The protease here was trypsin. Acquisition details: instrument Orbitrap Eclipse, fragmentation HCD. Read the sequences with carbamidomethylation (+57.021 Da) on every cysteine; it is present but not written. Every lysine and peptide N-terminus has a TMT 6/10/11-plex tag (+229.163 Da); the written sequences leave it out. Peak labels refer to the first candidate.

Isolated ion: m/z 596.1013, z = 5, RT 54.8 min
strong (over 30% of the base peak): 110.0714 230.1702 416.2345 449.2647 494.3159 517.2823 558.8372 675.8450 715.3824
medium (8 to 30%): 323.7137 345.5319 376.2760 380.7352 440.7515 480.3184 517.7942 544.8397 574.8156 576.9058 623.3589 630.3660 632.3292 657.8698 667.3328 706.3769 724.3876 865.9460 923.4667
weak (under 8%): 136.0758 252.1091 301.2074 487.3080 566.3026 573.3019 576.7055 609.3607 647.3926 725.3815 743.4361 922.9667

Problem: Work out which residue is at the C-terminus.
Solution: K, that is, lysine.

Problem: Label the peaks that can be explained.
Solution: {"y1+": 376.2760, "y3++": 323.7137, "y4++": 380.7352, "y5++": 449.2647, "y6++": 517.7942, "y6+++": 345.5319, "y7++": 574.8156, "y8++": 632.3292, "y9++": 675.8450, "y10++": 725.3815, "b1+": 301.2074, "b2+": 416.2345, "b3+": 517.2823, "b4+": 630.3660, "b5++": 494.3159, "b6++": 558.8372, "b7++": 623.3589, "y4-NH3+": 743.4361, "y5-NH3++": 440.7515, "y7-NH3++": 566.3026, "y9-NH3++": 667.3328, "b8-H3PO4++": 657.8698, "b9-H3PO4++": 715.3824, "b12-H3PO4++": 865.9460, "b13-H3PO4++": 922.9667, "internal NH": 252.1091, "internal KE": 487.3080, "H immonium": 110.0714, "whole tag": 230.1702, "b13-H3PO4++ isotope": 923.4667}

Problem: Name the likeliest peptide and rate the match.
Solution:
#1 ADTLKEES(ph)DVSDNHHNNRK 99%

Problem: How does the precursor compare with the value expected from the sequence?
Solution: With a calculated m/z of 596.1014, the error comes to -0.2 ppm.

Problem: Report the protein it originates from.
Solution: Splicing factor 1 (PF3D7_1321700, Q8IE99), residues 165 to 183.

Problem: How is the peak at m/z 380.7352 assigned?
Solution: mz=380.7352; ion=y4++; description=the last 4 residues (NNRK), charge 2+